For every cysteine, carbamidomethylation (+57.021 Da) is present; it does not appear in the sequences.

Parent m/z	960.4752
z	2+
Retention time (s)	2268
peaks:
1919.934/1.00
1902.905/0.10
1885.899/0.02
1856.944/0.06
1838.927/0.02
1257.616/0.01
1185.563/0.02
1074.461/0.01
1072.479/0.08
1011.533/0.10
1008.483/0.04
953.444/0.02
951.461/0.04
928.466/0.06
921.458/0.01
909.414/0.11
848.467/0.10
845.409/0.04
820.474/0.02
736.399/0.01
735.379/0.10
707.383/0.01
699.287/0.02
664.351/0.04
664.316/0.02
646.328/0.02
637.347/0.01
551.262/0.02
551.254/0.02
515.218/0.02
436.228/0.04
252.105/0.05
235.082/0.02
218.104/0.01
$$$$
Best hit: NHAIDLALYPLGSCTM[+15.9949]K
How sure: firm
Modified residues: oxidation on M16
Calculated monoisotopic mass: 1918.9281 Da
Precursor mass error: +4.0 ppm
Explained intensity: 83%
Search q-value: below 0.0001
Source protein: Probable glycine dehydrogenase (decarboxylating) subunit 2 (gcvPB, Q9A354)
Protein positions: 90-106
Neutral mass: 1918.936 Da
Stretches of unproven order: N1-H2, A3-I4, P10-L11, G12-K17
Annotated peaks: 699.287 is y6, 909.414 is y8, 1072.479 is y9, 1185.563 is y10, 252.105 is b2, 436.228 is b4, 551.254 is b5, 664.351 is b6, 735.379 is b7, 848.467 is b8, 1011.533 is b9, 1008.483 is y9-CH4SO, 235.082 is b2-NH3, 646.328 is b6-H2O, 707.383 is a7, 928.466 is precursor-CH4SO(2+), 951.461 is precursor-H2O(2+), 1919.934 is precursor

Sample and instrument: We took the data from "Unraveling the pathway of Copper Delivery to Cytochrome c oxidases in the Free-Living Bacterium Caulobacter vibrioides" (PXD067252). This one is from Caulobacter vibrioides NA1000. Conditions of this sample: strain: NA1000; material: whole cells. The digest was prepared with trypsin. MS/MS acquired on timsTOF Pro.